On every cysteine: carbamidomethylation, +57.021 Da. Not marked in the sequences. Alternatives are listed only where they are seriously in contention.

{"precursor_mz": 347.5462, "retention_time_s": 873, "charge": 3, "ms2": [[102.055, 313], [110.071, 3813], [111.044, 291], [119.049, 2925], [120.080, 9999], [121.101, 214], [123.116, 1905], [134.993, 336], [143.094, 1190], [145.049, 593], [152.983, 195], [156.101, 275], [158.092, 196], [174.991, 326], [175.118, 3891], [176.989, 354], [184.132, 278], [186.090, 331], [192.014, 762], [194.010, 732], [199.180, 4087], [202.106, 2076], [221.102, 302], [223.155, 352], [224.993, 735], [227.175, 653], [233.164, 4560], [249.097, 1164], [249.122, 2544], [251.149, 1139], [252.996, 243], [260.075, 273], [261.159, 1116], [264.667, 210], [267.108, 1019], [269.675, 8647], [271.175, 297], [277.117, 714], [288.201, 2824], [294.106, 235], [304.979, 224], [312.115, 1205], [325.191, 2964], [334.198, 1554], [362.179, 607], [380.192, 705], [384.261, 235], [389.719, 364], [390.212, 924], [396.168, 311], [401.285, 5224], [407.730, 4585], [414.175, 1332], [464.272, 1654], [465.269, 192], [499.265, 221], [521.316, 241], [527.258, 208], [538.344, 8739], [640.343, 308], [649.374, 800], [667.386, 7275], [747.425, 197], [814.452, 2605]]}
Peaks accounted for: 175.118 y1 +R, 288.201 y2 +L, 401.285 y3 +L, 538.344 y4 +H, 269.675 y4^2, 667.386 y5 +E, 334.198 y5^2, 814.452 y6 +F, 407.730 y6^2, 464.272 y7^2 +L, 227.175 b2 +IL, 640.343 b5 +FEH, 158.092 y1-NH3, 271.175 y2-NH3, 384.261 y3-NH3, 521.316 y4-NH3, 261.159 y4-NH3^2, 649.374 y5-H2O, 325.191 y5-H2O^2, 199.180 a2, 223.155 int(HL-CO), 249.097 int(EH-H2O), 249.122 int(FE-CO), 251.149 int(HL), 267.108 int(EH), 277.117 int(FE), 362.179 int(EHL-H2O), 380.192 int(EHL), 396.168 int(FEH-H2O), 414.175 int(FEH), 527.258 int(LFEH), 102.055 Imm-E, 110.071 Imm-H, 120.080 Imm-F
Candidate sequences:
1. ILFEHLLR (0.99)
PTMs: none
Calculated monoisotopic mass: 1039.6179 Da
Precursor mass error: -1.0 ppm
Intensity explained: 78%
Cleavages seen: 7 of 7
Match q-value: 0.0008
Source protein: Aldehyde dehydrogenase (DDB_G0279613, Q54WJ9)
Location: 234-241
Protein's organism: Dictyostelium discoideum

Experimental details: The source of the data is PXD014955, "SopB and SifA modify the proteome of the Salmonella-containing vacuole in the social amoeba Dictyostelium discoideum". Organisms in this study: Dictyostelium discoideum and Salmonella enterica subsp. enterica serovar Typhimurium str. 14028S. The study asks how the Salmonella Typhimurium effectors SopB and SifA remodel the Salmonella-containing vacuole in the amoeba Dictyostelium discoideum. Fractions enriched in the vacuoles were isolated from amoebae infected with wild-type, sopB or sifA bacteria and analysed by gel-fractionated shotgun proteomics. Conditions of this sample: fraction: gel slice 5. Digestion was done with trypsin. Instrument: Q Exactive, HCD.